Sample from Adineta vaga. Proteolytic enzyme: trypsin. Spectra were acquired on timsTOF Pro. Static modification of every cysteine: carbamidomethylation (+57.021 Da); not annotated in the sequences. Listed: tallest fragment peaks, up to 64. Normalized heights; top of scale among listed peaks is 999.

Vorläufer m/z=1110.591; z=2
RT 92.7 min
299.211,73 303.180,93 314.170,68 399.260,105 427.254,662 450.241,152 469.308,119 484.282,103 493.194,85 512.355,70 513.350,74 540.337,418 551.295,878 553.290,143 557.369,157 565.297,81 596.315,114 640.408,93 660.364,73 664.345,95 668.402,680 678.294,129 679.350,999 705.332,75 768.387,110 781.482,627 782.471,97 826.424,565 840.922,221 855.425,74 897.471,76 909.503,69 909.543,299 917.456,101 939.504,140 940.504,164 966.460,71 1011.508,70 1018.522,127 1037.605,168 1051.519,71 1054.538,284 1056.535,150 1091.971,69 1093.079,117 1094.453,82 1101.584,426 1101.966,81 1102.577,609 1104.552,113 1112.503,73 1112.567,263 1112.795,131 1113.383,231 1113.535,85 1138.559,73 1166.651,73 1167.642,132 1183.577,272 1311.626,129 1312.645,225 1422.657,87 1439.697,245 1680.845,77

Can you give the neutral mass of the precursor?
2219.167 Da [(m/z − 1.00728) × 2].

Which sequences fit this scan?
ALLELQLQQEDLFQTFQR
Confidence: very high, 99%

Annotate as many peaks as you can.
303.180 [y2], 399.260 [a4], 427.254 [b4], 450.241 [y3], 540.337 [b5], 551.295 [y4], 640.408 [a6], 668.402 [b6], 679.350 [y5], 768.387 [y12-NH3^2], 781.482 [b7], 826.424 [y6], 840.922 [y13^2], 897.471 [y14^2], 909.543 [b8], 939.504 [y7], 940.504 [y7 isotope], 1018.522 [y16^2], 1037.605 [b9], 1054.538 [y8], 1101.584 [precursor-H2O^2], 1166.651 [b10], 1183.577 [y9], 1311.626 [y10], 1422.657 [y11-NH3], 1439.697 [y11], 1680.845 [y13]

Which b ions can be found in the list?
b4, b5, b6, b7, b8, b9 and b10.